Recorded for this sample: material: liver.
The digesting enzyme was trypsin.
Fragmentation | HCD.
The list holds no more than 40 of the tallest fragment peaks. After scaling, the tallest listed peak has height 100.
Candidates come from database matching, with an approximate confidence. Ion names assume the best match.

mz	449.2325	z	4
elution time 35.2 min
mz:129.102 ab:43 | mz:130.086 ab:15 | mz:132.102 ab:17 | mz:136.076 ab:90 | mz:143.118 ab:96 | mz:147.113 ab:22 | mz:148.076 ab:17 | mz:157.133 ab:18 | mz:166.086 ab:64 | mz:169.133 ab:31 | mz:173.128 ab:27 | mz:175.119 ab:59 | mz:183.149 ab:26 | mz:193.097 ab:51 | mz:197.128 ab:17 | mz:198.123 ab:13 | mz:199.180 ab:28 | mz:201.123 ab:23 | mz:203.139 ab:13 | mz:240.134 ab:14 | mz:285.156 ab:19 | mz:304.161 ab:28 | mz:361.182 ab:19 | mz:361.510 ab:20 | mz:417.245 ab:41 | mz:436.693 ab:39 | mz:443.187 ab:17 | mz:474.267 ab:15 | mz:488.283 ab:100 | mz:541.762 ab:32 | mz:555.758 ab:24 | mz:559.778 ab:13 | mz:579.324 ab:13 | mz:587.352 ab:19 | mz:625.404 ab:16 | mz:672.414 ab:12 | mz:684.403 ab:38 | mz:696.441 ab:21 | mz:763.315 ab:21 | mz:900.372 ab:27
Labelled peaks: 175.119 y1 | 304.161 y2 | 417.245 y3 | 488.283 y4 | 587.352 y5 | 684.403 y6 | 763.315 b6 | 900.372 b7 | 555.758 b9(2+) | 193.097 a1 | 169.133 int(PV-28) | 197.128 int(PV) | 136.076 imm Y
ID: (+57.02)-YGAHNYHPLPVALER, probability 60%; else YGAH(+57.02)NYHPLPVALER, probability 10%